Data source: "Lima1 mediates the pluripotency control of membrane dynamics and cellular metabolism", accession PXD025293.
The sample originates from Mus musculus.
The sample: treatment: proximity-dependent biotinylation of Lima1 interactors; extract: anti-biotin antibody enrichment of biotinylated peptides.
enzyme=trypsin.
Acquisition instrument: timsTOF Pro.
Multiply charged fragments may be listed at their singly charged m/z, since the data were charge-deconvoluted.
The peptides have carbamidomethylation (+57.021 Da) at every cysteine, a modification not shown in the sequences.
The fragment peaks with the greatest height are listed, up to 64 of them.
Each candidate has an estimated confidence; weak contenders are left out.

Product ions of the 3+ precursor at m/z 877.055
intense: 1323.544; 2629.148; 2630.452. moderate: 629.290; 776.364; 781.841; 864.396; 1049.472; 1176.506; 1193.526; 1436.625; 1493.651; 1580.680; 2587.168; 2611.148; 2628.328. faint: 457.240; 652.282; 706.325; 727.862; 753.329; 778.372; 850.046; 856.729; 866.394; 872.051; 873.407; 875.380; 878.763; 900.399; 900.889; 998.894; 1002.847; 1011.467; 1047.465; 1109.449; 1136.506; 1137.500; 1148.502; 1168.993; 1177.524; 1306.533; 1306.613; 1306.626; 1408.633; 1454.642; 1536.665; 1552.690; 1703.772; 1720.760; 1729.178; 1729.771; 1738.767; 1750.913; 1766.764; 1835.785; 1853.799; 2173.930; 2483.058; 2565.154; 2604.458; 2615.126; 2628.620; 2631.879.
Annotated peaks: p at 2629.148, b10 at 1323.544, b11 at 1436.625, b12 at 1493.651, b9 at 1176.506, b13 at 1580.680, y10 at 1193.526, y8 at 1049.472, y5 at 629.290, y6 at 776.364, b13-H2O++ at 781.841, b14 at 1766.764, b15 at 1853.799, a13 at 1552.690, a11 at 1408.633, b6 at 753.329, a14 at 1738.767, y9 isotope at 1137.500, b7 at 900.399, y9 at 1136.506, y3 at 457.240, y14 at 1729.771, b5 at 652.282, y11 at 1306.613, b8 at 1047.465, b15-H2O at 1835.785, b20 at 2483.058
Putative peptide: DVYHHTFFEM(ox)LGSWSFGDYFK, 0.99
PTMs: oxidation on M10 | Formula: C126H161N27O34S | Monoisotopic mass: 2628.1420 Da | Matched intensity: 65% | Cleavages seen: 14 of 20 | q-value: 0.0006 | Measured neutral mass: 2628.143 Da | Residues the ladder does not order: D1-H5, G17-D18, Y19-F20